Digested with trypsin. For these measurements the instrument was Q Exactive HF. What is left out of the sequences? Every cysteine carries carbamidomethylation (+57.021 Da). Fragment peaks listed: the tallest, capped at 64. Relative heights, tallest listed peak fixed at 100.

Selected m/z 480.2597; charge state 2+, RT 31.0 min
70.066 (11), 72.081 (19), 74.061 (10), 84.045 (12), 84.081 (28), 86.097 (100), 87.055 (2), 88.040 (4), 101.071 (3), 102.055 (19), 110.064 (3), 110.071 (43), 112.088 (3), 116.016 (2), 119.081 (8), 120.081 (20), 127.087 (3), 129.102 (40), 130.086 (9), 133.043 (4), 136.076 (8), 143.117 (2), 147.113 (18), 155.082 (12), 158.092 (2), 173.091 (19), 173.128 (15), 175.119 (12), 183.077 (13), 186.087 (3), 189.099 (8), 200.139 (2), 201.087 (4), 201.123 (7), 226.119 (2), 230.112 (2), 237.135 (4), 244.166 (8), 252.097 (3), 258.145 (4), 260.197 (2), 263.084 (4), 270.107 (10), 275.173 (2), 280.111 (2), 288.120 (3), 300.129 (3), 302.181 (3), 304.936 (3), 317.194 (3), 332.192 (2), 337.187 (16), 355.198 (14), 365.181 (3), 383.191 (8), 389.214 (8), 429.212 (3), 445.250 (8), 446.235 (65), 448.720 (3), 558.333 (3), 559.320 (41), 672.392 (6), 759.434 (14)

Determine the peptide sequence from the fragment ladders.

The precursor ion (m/z 480.2597, charge 2+) has a neutral mass of 958.505 Da.

Stepping through the y ions from the C-terminus, beginning from water plus a proton (19.018):
y1 147.113: +128.095 = K
y2 275.173: +128.060 = Q
y3 332.192: +57.019 = G
y4 389.214: +57.022 = G
y5 446.235: +57.021 = G
y6 559.320: +113.085 = L/I
y8 759.434: +200.114 = a gap (could be L/I + S, or T + V, in either order)
From the last y ion to the intact peptide (MH+): 200.08 = a gap (could be A + E, in either order)

b fragments, read from the N-terminus, starting with one proton (1.007):
b2 201.087: +200.080 = a gap (could be A + E, in either order)
b3 288.120: +87.033 = S

From b 288.120, y 559.320 and the neutral mass: 113.08 = L/I

Result: {200.080}SLLGGGQK, incomplete where a mass is shown. L is written for L/I.

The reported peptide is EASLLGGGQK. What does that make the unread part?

Gap 200.080 -> EA (200.080)
Whole peptide: calculated 958.508 Da, measured 958.505.

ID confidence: very high, 99%
Interpreted peaks: [(84.045, "imm(E-H2O)"), (84.081, "imm(K-NH3)"), (86.097, "imm(L/I)"), (101.071, "imm(Q)"), (102.055, "a1"), (129.102, "y1-H2O"), (130.086, "y1-NH3"), (147.113, "y1"), (158.092, "internal GQ-CO"), (173.091, "a2"), (173.128, "internal SL-CO"), (183.077, "b2-H2O"), (186.087, "internal GQ"), (201.087, "b2"), (201.123, "internal SL"), (258.145, "y2-NH3"), (270.107, "b3-H2O"), (275.173, "y2"), (288.120, "b3"), (300.129, "internal GGGQ"), (332.192, "y3"), (383.191, "b4-H2O"), (389.214, "y4"), (429.212, "y5-NH3"), (446.235, "y5"), (559.320, "y6"), (759.434, "y8")]